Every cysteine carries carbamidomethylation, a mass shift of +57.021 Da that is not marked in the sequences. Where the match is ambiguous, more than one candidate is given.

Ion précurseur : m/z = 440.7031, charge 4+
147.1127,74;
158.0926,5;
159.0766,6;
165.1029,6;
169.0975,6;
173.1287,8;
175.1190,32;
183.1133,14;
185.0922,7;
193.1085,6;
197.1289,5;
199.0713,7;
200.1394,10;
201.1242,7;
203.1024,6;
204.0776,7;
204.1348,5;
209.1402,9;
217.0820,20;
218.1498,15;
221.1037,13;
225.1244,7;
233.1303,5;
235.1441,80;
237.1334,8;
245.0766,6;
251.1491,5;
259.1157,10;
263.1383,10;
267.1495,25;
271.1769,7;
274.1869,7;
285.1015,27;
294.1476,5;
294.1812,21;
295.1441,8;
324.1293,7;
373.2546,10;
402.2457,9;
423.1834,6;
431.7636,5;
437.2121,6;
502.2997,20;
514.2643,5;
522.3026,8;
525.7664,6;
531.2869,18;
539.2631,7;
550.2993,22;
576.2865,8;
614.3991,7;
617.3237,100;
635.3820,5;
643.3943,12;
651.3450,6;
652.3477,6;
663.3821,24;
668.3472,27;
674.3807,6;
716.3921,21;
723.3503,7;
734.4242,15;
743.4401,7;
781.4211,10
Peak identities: 175.1190 is y1 +R; 402.2457 is y3 +VQ; 531.2869 is y4 +E; 668.3472 is y5 +H; 285.1015 is b2 +HM[+15.9949]; 158.0926 is y1-NH3; 514.2643 is y4-NH3; 221.1037 is b2-CH4SO
Peptide: HM[+15.9949]PYTDAM[+15.9949]IHEVQR, probability 0.90
PTMs: oxidation on M2 and oxidation on M8; Mass error: +0.9 ppm; Matched intensity: 15%; Backbone bonds with an ion: 5 of 13; Measured neutral mass: 1758.783 Da; Order taken from the database: H1-M2, P3-I9, V12-Q13
Further peaks fit a co-eluting peptide: YVDEVVR (2+, m/z 440.23): 263.1383 is b2; 274.1869 is y2; 373.2546 is y3; 502.2997 is y4; 617.3237 is y5; 716.3921 is y6

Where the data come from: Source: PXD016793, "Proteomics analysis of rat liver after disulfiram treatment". The sample material stems from Rattus norvegicus. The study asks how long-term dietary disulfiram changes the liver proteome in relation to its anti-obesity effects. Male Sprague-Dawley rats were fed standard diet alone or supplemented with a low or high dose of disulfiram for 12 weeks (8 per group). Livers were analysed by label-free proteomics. Recorded for this sample: strain: Sprague-Dawley; material: liver; treatment: disulfiram; dose: 100 mg/kg body weight; medium: standard diet; time: 12 weeks. For digestion, trypsin was used. The mass spectrometer used was Q Exactive, with HCD as the fragmentation method.